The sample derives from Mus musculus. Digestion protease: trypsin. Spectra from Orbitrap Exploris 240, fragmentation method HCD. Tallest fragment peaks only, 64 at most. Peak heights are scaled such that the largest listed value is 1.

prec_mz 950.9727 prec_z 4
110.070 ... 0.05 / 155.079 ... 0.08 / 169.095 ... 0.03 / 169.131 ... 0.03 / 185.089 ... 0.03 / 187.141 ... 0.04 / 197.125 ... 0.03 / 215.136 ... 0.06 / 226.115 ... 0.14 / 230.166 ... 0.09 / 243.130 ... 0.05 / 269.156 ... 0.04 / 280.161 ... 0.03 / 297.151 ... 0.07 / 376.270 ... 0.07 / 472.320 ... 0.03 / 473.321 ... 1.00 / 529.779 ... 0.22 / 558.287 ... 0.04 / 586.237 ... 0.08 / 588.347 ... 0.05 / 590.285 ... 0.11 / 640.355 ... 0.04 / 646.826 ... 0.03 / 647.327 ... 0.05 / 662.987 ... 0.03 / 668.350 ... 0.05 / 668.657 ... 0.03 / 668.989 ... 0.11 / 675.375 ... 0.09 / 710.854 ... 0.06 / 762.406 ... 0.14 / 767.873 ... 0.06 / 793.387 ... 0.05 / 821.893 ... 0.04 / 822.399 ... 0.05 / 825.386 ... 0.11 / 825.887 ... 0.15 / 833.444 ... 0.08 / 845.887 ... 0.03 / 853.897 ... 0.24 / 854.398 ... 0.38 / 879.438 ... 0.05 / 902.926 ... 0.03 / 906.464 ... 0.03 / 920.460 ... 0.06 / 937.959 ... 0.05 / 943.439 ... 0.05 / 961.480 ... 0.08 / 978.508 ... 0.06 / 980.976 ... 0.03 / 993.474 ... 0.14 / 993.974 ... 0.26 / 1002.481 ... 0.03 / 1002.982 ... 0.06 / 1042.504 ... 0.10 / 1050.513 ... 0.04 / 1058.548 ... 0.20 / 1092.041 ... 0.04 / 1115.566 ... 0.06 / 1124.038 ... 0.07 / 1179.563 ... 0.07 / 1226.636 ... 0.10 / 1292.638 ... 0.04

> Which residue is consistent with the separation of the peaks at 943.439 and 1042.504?
Gap of 99.065 observed, consistent with residue mass 99.068 for valine (V).

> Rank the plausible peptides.
- (tmt)-FGAYM(ox)QVHIQNDGPVTIELESPAPGAASSDPK(tmt) (prob. 99%)

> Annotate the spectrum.
y1 376.270
y2 473.321
y3 588.347
y4 675.375
y5 762.406
y6 833.444
y9 1058.548
y9++ 529.779
y11 1226.636
y25+++ 920.460
b4 668.350
b6 943.439
b7 1042.504
b8 1179.563
b8++ 590.285
b9 1292.638
b9++ 646.826
b10++ 710.854
b11++ 767.873
b12++ 825.386
b13++ 853.897
b16++ 1002.481
b6-CH4SO 879.438
b7-CH4SO 978.508
b8-CH4SO 1115.566
b16-H2O++ 993.474
b16-NH3++ 993.974
b17-NH3++ 1050.513
a4 640.355
internal GP 155.079
internal PA 169.095
internal PV-CO 169.131
internal SP 185.089
internal TI-CO 187.141
internal PV 197.125
internal TI 215.136
internal APG 226.115
internal IE 243.130
internal APGA 297.151
imm H 110.070
intact tag 230.166
b9++ M+1 647.327
b12++ M+1 825.887
b13++ M+1 854.398
b16++ M+1 1002.982

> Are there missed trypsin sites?
No missed cleavages.

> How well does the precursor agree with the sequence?
The calculated m/z is 950.9856, so the error is -13.6 ppm.